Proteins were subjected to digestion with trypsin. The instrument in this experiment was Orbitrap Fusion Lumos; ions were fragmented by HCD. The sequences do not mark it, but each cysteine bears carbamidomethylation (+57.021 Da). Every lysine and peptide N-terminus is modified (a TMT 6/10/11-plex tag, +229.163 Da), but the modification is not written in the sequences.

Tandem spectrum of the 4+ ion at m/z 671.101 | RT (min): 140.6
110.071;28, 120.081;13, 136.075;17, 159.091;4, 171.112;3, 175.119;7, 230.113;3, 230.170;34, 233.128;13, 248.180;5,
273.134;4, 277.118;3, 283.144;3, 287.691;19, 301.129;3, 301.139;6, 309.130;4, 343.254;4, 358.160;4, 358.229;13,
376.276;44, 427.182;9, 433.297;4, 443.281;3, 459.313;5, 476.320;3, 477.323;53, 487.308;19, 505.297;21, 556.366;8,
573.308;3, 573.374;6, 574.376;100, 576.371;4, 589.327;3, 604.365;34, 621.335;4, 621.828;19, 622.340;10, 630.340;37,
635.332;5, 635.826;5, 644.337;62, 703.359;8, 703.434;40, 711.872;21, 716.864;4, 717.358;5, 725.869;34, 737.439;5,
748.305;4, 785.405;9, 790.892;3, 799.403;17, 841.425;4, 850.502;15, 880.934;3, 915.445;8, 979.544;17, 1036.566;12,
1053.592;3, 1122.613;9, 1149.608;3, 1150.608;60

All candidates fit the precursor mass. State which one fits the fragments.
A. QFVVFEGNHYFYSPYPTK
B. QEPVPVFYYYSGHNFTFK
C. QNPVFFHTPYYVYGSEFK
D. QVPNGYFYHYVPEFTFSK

A fits best. Matched b and y ions per candidate: 17 for A, 2 for B, 2 for C and 3 for D.

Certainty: 99%
Annotation:
- 110.071: immonium H
- 120.081: immonium F
- 136.075: immonium Y
- 230.170: intact tag
- 273.134: internal-HY-CO
- 277.118: internal-FE
- 287.691: y3++
- 301.129: internal-HY
- 309.130: internal-GNH
- 358.229: b1+
- 376.276: y1+
- 459.313: y2-H2O+
- 477.323: y2+
- 505.297: b2+
- 556.366: y3-H2O+
- 574.376: y3+
- 576.371: a3+
- 604.365: b3+
- 635.332: b9-H2O++
- 635.826: b9-NH3++
- 644.337: b9++
- 703.434: b4+
- 716.864: b10-H2O++
- 717.358: b10-NH3++
- 725.869: b10++
- 737.439: y4+
- 790.892: b11-NH3++
- 799.403: b11++
- 850.502: b5+
- 880.934: b12++
- 915.445: b13-H2O++
- 979.544: b6+
- 1036.566: b7+
- 1122.613: a8+
- 1150.608: b8+